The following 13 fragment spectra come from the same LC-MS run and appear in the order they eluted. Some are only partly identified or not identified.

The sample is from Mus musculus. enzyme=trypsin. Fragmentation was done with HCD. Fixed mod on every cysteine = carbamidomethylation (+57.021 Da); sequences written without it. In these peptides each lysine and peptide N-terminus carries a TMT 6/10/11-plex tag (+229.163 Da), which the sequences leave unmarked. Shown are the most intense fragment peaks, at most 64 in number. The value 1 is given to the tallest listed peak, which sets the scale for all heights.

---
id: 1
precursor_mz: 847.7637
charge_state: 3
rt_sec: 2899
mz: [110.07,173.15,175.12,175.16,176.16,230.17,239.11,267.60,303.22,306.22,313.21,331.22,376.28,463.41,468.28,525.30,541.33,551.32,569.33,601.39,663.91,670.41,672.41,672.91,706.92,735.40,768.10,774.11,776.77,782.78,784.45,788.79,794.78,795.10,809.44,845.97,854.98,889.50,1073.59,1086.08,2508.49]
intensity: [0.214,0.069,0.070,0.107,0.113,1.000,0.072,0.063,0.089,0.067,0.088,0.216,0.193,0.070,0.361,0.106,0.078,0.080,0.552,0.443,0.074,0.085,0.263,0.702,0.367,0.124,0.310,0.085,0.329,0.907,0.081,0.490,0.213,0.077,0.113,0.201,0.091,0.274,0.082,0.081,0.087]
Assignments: y1 (376.28); y3 (601.39); y6 (889.50); y8²⁺ (672.41); b1 (331.22); b2 (468.28); b3 (569.33); y4-H2O (670.41); y5-H2O (784.45); y9-H3PO4²⁺ (706.92); b3-H2O (551.32); b5-H3PO4 (735.40); a1 (303.22); a3 (541.33); imm H (110.07); cleaved tag (230.17)
Hits:
1. THTPS(ph)PTS(ph)PKSNSPQK - moderate, 75%
2. THTPSPT(ph)S(ph)PKSNSPQK - very low, 20%
Too few site-determining ions to place the modification firmly.

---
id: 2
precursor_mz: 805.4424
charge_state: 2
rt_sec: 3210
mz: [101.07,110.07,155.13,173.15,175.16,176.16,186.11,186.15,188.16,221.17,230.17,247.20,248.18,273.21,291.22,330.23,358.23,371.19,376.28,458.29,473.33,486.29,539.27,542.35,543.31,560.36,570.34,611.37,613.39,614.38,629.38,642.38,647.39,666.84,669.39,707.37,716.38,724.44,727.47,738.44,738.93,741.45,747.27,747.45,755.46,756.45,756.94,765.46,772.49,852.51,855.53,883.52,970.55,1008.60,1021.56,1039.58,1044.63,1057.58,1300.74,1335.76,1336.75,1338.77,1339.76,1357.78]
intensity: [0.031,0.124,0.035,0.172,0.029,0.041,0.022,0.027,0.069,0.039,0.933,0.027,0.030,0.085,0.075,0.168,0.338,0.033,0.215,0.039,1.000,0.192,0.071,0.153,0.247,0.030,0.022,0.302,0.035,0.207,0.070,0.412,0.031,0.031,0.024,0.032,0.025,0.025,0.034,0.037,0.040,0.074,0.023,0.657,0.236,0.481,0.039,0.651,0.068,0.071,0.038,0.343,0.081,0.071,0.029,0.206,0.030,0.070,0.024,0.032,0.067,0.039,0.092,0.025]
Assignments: y1 (376.28); y2 (473.33); b1 (358.23); b2 (486.29); b3 (543.31); b4 (642.38); b5 (755.46); b6 (883.52); b7 (970.55); y3-H3PO4 (542.35); y4-H3PO4 (629.38); b5-NH3 (738.44); b8-H3PO4 (1039.58); a1 (330.23); a2 (458.29); a4 (614.38); a5 (727.47); a6 (855.53); prec-H3PO4²⁺ (756.45); imm Q (101.07); cleaved tag (230.17)
Hits:
1. QQGVLQSS(ph)PK - high, 95%
Formula: C61[13C]8H119N16[15N]2O23P
Calculated monoisotopic mass: 1608.8642 Da
Precursor mass error: +3.7 ppm
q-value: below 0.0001

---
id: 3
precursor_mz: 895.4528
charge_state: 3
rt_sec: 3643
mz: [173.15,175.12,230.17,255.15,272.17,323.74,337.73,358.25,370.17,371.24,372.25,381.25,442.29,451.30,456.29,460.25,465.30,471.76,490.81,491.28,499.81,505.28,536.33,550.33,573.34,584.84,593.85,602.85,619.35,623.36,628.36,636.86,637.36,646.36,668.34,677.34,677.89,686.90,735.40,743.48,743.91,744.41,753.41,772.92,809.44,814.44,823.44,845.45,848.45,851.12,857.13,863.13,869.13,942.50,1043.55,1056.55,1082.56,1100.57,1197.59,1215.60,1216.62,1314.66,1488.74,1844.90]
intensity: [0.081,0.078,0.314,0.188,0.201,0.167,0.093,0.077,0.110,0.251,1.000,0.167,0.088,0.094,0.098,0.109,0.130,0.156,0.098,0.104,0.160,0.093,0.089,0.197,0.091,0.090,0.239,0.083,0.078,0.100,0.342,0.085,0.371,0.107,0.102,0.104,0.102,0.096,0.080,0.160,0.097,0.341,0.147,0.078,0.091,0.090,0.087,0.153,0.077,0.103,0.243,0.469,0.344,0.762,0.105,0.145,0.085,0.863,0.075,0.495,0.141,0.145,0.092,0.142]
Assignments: y1 (175.12); y2 (272.17); y4 (460.25); y5 (573.34); y8 (845.45); y9 (942.50); y9²⁺ (471.76); y10 (1043.55); y11 (1100.57); b2²⁺ (337.73); b5²⁺ (505.28); y2-NH3 (255.15); y11-H2O (1082.56); y12-NH3 (1197.59); b3-H3PO4 (743.48); b3-H3PO4²⁺ (372.25); b5-H3PO4²⁺ (456.29); b6-H3PO4²⁺ (499.81); b7-H3PO4²⁺ (550.33); b8-H3PO4²⁺ (593.85); b9-H3PO4²⁺ (637.36); b9-H2O²⁺ (677.34); b10-H3PO4²⁺ (686.90); int NGTP (370.17); cleaved tag (230.17)
Hits:
1. SKS(ph)PASTSSVNGTPGSQLSTPR - moderate, 80%

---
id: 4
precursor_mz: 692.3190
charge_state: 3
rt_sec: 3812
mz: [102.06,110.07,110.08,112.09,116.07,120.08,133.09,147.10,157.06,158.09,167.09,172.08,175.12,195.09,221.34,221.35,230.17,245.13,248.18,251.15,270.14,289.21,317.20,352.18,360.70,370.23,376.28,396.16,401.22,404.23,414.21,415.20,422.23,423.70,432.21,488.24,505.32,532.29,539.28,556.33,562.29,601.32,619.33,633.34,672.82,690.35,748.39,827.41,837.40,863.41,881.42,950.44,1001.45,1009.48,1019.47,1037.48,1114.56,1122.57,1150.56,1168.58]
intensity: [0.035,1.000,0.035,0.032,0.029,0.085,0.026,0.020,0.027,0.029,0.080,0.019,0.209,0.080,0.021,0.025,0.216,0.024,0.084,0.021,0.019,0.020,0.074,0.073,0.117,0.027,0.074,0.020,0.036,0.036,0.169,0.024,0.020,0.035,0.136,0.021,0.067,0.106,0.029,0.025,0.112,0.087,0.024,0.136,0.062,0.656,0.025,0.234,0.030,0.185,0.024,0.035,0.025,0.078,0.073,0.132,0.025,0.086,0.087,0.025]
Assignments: y1 (175.12); y6 (562.29); y7 (633.34); y8 (690.35); y9 (827.41); y9²⁺ (414.21); y12 (1114.56); b1 (317.20); b2 (404.23); b3 (532.29); y1-NH3 (158.09); y2-NH3 (245.13); y4-NH3 (401.22); y5-NH3 (488.24); b4-H3PO4 (601.32); b5-H3PO4 (748.39); b6-H3PO4 (863.41); b7-H3PO4 (950.44); b8-H3PO4 (1037.48); b9-H3PO4 (1150.56); b11-H3PO4²⁺ (672.82); a1 (289.21); int HG-CO (167.09); int HG (195.09); int LH (251.15); imm H (110.07); imm R-NH3 (112.09); imm F (120.08); cleaved tag (230.17)
Hits:
1. SSQS(ph)FDSSLHGAGSGVSR - moderate, 75%
2. SSQSFDS(ph)SLHGAGSGVSR - very low, 20%
Too few site-determining ions to place the modification firmly.

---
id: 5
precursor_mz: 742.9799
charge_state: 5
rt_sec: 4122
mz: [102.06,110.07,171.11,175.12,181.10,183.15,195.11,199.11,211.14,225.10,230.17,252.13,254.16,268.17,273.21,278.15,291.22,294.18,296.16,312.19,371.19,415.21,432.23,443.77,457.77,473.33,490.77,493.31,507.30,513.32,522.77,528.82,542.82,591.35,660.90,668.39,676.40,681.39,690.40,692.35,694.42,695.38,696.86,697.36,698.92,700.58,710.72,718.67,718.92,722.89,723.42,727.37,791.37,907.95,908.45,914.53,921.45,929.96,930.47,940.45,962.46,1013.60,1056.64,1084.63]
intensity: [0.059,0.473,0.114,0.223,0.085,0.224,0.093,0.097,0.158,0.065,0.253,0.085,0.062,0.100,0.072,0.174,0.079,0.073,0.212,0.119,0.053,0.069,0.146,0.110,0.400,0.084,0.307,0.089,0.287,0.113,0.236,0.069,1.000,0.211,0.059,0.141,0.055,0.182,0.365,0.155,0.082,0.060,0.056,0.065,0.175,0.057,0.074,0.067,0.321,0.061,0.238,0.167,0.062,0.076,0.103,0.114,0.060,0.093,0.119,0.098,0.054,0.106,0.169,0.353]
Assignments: y1 (175.12); y7 (791.37); y9²⁺ (522.77); b6 (914.53); b6²⁺ (457.77); b7 (1013.60); b7²⁺ (507.30); b8 (1084.63); b8²⁺ (542.82); b9²⁺ (591.35); b11²⁺ (690.40); y7-CH4SO (727.37); y9-CH4SO²⁺ (490.77); b11-H2O²⁺ (681.39); a8 (1056.64); int VA (171.11); int PT-H2O (181.10); int PL-CO (183.15); int PP (195.11); int PT (199.11); int PL (211.14); int SH (225.10); int PR (254.16); int VAP (268.17); int PPT-H2O (278.15); int TPL-H2O (294.18); int PPT (296.16); int TPL (312.19); imm E (102.06); imm H (110.07); cleaved tag (230.17)
Hits:
1. LRGTQEVAPPTPLTPTSHTANTS(ph)PRPVSGM(ox)ER - very low, 35%
2. LRGTQEVAPPT(ph)PLTPTSHTANTSPRPVSGM(ox)ER - very low, 25%
3. LRGTQEVAPPTPLT(ph)PTSHTANTSPRPVSGM(ox)ER - very low, 15%
4. LRGTQEVAPPTPLTPTS(ph)HTANTSPRPVSGM(ox)ER - very low, 5%
Too few site-determining ions to place the modification firmly.

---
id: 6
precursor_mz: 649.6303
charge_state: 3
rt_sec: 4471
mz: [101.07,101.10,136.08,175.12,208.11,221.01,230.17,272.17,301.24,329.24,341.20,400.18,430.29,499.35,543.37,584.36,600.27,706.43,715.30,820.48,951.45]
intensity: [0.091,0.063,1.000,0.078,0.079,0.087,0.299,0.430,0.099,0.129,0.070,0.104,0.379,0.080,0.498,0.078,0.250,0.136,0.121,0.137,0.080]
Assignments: y1 (175.12); y2 (272.17); b1 (329.24); b2 (430.29); b3 (543.37); b4 (706.43); b5 (820.48); y3-H3PO4 (341.20); y6-H3PO4 (600.27); y7-H3PO4 (715.30); a1 (301.24); imm Q (101.07); imm Y (136.08); cleaved tag (230.17)
Hits:
1. VTLYNADQDGSDS(ph)PR - very high, 98%
Formula: C75[13C]4H125N21[15N]O33P
Calculated monoisotopic mass: 1945.8622 Da
Precursor mass error: +3.5 ppm

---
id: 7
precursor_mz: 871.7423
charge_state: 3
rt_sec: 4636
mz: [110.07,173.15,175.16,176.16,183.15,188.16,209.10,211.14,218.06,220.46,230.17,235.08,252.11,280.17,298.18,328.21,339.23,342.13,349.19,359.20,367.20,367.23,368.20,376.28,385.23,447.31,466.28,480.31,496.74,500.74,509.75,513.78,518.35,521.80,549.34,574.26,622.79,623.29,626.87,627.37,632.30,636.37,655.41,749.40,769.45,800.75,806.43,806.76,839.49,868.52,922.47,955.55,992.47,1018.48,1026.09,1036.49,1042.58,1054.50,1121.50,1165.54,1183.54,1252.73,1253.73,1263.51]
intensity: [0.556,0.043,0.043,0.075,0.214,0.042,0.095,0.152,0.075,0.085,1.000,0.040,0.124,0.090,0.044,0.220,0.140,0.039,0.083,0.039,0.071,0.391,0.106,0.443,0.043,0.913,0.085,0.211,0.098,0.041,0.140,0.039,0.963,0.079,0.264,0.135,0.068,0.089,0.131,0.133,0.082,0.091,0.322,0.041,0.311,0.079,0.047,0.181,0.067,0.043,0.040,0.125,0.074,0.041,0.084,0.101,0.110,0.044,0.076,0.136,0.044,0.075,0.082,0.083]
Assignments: y1 (376.28); y2 (447.31); y3 (518.35); y4 (655.41); y4²⁺ (328.21); y5 (769.45); y5²⁺ (385.23); y6 (868.52); y7 (955.55); y8 (1042.58); y8²⁺ (521.80); y10 (1252.73); y10²⁺ (626.87); b1 (367.23); b2 (480.31); b3-H2O (549.34); b4-H3PO4 (636.37); b9-H3PO4 (1263.51); a1 (339.23); int PL-CO (183.15); int HA (209.10); int PL (211.14); int NH (252.11); int PLS-H2O (280.17); int PLS (298.18); int DEP (342.13); imm H (110.07); cleaved tag (230.17); y10²⁺ iso1 (627.37); y10 iso1 (1253.73)
Hits:
1. HLSS(ph)TS(ph)DDEPLSSVNHAAK - very low, 30%
2. HLS(ph)STS(ph)DDEPLSSVNHAAK - very low, 25%
3. HLSS(ph)T(ph)SDDEPLSSVNHAAK - very low, 15%
4. HLSST(ph)S(ph)DDEPLSSVNHAAK - very low, 15%
Too few site-determining ions to place the modification firmly.

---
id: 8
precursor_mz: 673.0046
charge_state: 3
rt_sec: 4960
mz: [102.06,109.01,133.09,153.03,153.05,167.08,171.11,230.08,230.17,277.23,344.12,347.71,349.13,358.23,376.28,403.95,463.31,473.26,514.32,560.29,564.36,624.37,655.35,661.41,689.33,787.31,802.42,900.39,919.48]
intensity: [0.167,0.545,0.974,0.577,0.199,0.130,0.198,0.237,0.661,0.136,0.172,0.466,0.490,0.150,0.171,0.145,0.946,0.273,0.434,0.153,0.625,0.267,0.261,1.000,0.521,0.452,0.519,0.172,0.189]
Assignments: y1 (376.28); y2 (463.31); y3 (564.36); y4 (661.41); b5 (787.31); b6 (900.39); b3-H3PO4 (473.26); b4-H3PO4 (560.29); b5-H3PO4 (689.33); b6-H3PO4 (802.42); int LG (171.11); int ND (230.08); int GGND (344.12); imm E (102.06); cleaved tag (230.17)
Hits:
1. SS(ph)SSEILGGNDPTSK - low, 40%
2. SSS(ph)SEILGGNDPTSK - very low, 35%
3. SSSS(ph)EILGGNDPTSK - very low, 15%
4. S(ph)SSSEILGGNDPTSK - very low, 10%
Too few site-determining ions to place the modification firmly.

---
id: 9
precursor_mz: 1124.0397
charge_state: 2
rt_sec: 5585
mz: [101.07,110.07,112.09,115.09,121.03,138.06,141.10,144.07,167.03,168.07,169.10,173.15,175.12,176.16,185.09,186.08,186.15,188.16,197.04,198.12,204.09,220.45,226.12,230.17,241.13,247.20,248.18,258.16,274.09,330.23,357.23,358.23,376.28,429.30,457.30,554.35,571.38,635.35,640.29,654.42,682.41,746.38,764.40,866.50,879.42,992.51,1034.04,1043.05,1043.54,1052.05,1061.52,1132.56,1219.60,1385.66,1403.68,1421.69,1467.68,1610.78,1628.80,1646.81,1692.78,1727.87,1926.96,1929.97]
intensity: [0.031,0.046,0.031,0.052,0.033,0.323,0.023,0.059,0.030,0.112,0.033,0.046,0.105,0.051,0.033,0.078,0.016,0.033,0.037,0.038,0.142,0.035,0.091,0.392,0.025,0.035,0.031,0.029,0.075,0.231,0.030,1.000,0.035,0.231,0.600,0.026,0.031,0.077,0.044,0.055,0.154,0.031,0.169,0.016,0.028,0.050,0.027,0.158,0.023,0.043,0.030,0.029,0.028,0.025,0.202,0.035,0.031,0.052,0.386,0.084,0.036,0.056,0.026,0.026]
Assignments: y1 (175.12); b1 (358.23); b2 (457.30); b3 (554.35); b4 (682.41); b6 (866.50); y2-CH4SO (258.16); y5-CH4SO (635.35); y6-CH4SO (764.40); y7-CH4SO (879.42); y8-CH4SO (992.51); y13-H3PO4 (1467.68); y15-H3PO4 (1692.78); a1 (330.23); a2 (429.30); a4 (654.42); imm Q (101.07); imm R-NH3 (112.09); cleaved tag (230.17)
Hits:
1. QVPQPSS(ph)ASLDEYTLM(ox)R - low, 50%
2. QVPQPSSAS(ph)LDEYTLM(ox)R - very low, 25%
3. QVPQPSSASLDEYT(ph)LM(ox)R - very low, 10%
Too few site-determining ions to place the modification firmly.

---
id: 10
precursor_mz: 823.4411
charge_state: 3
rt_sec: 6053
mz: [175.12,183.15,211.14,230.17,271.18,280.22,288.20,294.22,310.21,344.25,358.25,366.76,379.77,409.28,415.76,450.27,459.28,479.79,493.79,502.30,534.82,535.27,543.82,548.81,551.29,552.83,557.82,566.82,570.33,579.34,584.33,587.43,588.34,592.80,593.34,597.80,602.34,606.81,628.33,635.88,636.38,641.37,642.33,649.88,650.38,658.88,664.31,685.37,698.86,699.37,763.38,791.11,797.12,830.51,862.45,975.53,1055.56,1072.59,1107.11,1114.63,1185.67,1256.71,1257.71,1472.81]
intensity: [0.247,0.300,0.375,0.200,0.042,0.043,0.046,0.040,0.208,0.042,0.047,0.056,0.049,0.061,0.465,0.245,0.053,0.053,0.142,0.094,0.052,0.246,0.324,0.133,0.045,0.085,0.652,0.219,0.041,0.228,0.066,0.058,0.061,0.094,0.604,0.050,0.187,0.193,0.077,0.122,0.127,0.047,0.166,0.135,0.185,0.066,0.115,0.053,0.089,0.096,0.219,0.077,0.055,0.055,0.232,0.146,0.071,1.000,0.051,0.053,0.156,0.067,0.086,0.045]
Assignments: y1 (175.12); y2 (288.20); y4 (535.27); y5 (664.31); y6 (763.38); y7 (862.45); y8 (975.53); y9 (1072.59); y10 (1185.67); y10²⁺ (593.34); y11 (1256.71); b1 (587.43); b1²⁺ (294.22); b2²⁺ (358.25); b3 (830.51); b3²⁺ (415.76); b6²⁺ (606.81); b7²⁺ (642.33); b8²⁺ (698.86); y2-NH3 (271.18); y9-NH3 (1055.56); y10-H2O²⁺ (584.33); b4-H3PO4²⁺ (450.27); b5-H3PO4²⁺ (493.79); b6-H3PO4 (1114.63); b6-H3PO4²⁺ (557.82); b6-H2O²⁺ (597.80); b8-H3PO4²⁺ (649.88); int IP-CO (183.15); int IP (211.14); int PLV (310.21); int PLVV (409.28); cleaved tag (230.17); b8-H3PO4²⁺ iso1 (650.38); b8²⁺ iso1 (699.37); y11 iso1 (1257.71)
Hits:
1. KQDS(ph)SQAIPLVVESCIR - low, 60%
2. KQDSS(ph)QAIPLVVESCIR - low, 40%
Too few site-determining ions to place the modification firmly.

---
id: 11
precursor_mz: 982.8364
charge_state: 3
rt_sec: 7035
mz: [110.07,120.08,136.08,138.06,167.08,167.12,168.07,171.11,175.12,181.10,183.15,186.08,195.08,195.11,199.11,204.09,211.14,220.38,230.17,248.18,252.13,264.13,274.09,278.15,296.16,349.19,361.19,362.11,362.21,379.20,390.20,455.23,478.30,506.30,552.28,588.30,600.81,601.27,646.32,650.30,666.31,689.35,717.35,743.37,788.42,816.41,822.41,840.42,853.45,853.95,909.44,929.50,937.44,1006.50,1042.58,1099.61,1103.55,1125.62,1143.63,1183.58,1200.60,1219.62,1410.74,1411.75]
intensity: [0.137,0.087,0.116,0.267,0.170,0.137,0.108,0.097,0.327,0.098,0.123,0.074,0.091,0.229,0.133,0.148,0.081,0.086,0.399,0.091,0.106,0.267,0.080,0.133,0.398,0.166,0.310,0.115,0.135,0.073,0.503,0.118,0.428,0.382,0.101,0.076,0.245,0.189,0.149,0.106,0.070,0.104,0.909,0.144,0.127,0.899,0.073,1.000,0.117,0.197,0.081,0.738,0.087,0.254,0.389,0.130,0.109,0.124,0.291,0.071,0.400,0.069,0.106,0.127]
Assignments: y1 (175.12); y6 (646.32); y7 (743.37); y8 (840.42); y11²⁺ (601.27); b1 (390.20); b3 (588.30); b4 (717.35); b5 (816.41); b6 (929.50); b7 (1042.58); b8 (1143.63); y8-H2O (822.41); y9-H3PO4 (909.44); y9-H3PO4²⁺ (455.23); y10-H3PO4 (1006.50); y11-H3PO4 (1103.55); y11-H3PO4²⁺ (552.28); y12-H3PO4 (1200.60); y12-H3PO4²⁺ (600.81); y14-H3PO4 (1410.74); y17-H3PO4²⁺ (853.45); b8-H2O (1125.62); a1 (362.21); a4 (689.35); a5 (788.42); int PP-CO (167.12); int PT-CO (171.11); int PT-H2O (181.10); int PL-CO (183.15); int PP (195.11); int PT (199.11); int PL (211.14); int TPP-H2O (278.15); int TPP (296.16); int PPS(ph) (362.11); int PPTPL (506.30); cleaved tag (230.17); y17-H3PO4²⁺ iso1 (853.95); y14-H3PO4 iso1 (1411.75)
Hits:
1. CPTEVLLTPPTPLPPPS(ph)PPPASTDR - very high, 99%
Formula: C126[13C]4H210N30[15N]O42PS
Calculated monoisotopic mass: 2945.4813 Da
Precursor mass error: +2.1 ppm

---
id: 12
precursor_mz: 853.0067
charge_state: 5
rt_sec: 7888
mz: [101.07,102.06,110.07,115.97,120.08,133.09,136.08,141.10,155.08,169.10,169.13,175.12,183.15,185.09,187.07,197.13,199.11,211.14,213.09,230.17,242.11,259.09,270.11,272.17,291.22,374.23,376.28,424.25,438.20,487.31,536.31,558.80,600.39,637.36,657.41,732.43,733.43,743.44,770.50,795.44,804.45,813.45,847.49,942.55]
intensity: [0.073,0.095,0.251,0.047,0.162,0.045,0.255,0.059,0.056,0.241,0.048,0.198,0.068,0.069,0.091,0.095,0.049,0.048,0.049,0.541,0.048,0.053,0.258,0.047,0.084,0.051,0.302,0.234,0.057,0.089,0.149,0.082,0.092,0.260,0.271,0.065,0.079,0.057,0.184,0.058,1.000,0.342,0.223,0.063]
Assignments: y1 (376.28); y2 (536.31); y3 (637.36); y5 (847.49); y5²⁺ (424.25); y8²⁺ (558.80); b3 (487.31); b4 (600.39); b5 (657.41); b6 (770.50); b8 (942.55); y4-H2O (732.43); int PGD (270.11); imm E (102.06); cleaved tag (230.17)
Hits:
1. ASVLGLGDGEEAAPPLRS(ph)DPEGGDS(ph)PLPAPGDPLTCK - high, 90%
Formula: C171[13C]8H290N44[15N]2O67P2S
Calculated monoisotopic mass: 4260.0104 Da
Precursor mass error: -3.1 ppm
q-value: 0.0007

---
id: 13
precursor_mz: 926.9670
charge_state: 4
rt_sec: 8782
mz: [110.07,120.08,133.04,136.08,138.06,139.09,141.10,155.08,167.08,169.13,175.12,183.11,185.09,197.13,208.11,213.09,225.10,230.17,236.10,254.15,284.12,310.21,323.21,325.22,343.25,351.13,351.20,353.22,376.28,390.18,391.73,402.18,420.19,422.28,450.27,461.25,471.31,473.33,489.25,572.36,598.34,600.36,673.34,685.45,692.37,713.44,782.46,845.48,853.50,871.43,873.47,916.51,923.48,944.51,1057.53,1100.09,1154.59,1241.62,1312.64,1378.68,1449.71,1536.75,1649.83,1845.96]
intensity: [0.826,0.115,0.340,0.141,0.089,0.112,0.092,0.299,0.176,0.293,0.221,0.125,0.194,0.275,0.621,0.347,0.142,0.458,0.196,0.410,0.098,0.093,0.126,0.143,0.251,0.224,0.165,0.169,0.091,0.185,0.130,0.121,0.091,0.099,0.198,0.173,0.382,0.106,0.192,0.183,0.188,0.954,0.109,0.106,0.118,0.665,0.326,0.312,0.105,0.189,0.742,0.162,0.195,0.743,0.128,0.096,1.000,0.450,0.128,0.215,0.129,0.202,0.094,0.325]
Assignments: y1 (175.12); y4 (598.34); y7 (871.43); y9 (1057.53); y10 (1154.59); y11 (1241.62); y12 (1378.68); y13 (1449.71); y14 (1536.75); y15 (1649.83); y17 (1845.96); y17²⁺ (923.48); b1 (343.25); b2 (471.31); b3 (600.36); b4 (713.44); b5 (873.47); b6 (944.51); b10-H3PO4 (1312.64); a3 (572.36); a4 (685.45); a5 (845.48); a6 (916.51); int PG (155.08); int SP-H2O (167.08); int VP-CO (169.13); int SP (185.09); int VP (197.13); int PD (213.09); int HS (225.10); int PGV (254.15); int APD (284.12); int PVL (310.21); int PPGV (351.20); int PGVV (353.22); int PPGVV (450.27); imm H (110.07); imm F (120.08); imm C(cam) (133.04); imm Y (136.08); cleaved tag (230.17)
Hits:
1. LQELCAPDSS(ph)PPGVVPVLSAHSPSVGSEYFIR - moderate, 70%
2. LQELCAPDS(ph)SPPGVVPVLSAHSPSVGSEYFIR - very low, 30%
Too few site-determining ions to place the modification firmly.